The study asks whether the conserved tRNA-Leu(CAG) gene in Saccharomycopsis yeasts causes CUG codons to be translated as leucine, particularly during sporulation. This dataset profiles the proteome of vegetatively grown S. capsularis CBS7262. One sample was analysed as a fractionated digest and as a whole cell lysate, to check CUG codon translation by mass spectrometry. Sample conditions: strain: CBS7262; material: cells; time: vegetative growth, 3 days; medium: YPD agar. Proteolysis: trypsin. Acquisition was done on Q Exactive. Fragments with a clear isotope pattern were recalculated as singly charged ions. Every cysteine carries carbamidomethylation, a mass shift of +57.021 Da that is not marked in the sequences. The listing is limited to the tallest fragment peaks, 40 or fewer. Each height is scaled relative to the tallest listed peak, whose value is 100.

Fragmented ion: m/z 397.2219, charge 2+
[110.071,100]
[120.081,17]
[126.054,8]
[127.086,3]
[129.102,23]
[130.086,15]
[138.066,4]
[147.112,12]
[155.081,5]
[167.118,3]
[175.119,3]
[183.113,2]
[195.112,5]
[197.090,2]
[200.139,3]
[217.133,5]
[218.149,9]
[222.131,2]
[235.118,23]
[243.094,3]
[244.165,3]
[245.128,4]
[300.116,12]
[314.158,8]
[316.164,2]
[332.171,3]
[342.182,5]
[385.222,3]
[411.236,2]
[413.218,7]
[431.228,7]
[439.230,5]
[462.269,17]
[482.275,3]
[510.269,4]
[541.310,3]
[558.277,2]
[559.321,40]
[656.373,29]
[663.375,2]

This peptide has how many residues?
The peptide has 7 residues.

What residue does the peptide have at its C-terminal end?
K, lysine.

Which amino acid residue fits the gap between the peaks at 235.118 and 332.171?
The spacing of 97.053 matches proline (P), whose residue mass is 97.053.

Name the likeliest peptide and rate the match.
HPPPFAK
Assignment confidence: 95%
Alternative assignments: n/a

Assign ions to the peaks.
{"110.071": "imm(H)", "120.081": "imm(F)", "129.102": "y1-H2O", "130.086": "y1-NH3", "147.112": "y1", "167.118": "int. PP-CO", "195.112": "int. PP", "200.139": "y2-H2O", "217.133": "int. PF-CO", "218.149": "y2", "235.118": "b2", "245.128": "int. PF", "314.158": "b3-H2O", "316.164": "int. PFA", "332.171": "b3", "342.182": "int. PPF", "413.218": "int. PPFA", "439.230": "int. PPPF", "462.269": "y4", "510.269": "int. PPPFA", "558.277": "b5-H2O", "559.321": "y5", "656.373": "y6"}